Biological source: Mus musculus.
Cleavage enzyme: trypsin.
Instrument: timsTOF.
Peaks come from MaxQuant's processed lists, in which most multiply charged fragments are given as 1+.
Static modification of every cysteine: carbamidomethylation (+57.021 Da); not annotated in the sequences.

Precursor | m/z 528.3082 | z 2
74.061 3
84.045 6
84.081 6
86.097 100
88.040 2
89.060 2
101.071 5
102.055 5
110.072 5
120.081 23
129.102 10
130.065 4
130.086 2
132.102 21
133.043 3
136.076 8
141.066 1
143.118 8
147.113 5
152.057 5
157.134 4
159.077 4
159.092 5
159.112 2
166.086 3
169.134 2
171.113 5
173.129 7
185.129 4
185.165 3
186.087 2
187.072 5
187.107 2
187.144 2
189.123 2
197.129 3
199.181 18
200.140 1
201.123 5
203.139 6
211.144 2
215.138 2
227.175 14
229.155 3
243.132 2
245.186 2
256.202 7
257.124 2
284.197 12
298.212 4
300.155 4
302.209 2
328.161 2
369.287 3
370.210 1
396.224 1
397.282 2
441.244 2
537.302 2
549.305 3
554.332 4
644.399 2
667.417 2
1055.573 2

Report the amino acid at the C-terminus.
Leucine or isoleucine, L/I.

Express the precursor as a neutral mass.
1054.602 Da [(m/z − 1.00728) × 2].

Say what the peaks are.
132.10 (y(1)), 203.14 (y(2)), 227.18 (b(2)), 298.21 (b(3)), 554.33 (b(6)), 667.42 (b(7)), 185.13 (y(2)-H2O), 300.16 (y(3)-H2O), 537.30 (b(6)-NH3), 199.18 (a(2)), 159.08 (AD-CO internal), 186.09 (GQ internal), 187.07 (AD internal), 257.12 (AGQ internal), 328.16 (AAGQ internal), 370.21 (AGQL internal), 84.05 (immonium Q-NH3), 86.10 (immonium L/I), 88.04 (immonium D), 101.07 (immonium Q)

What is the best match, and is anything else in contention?
LLAAGQLADAL, probability 99%

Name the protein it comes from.
DnaJ homolog subfamily C member 3 (Dnajc3, Q91YW3), residues 47 to 57.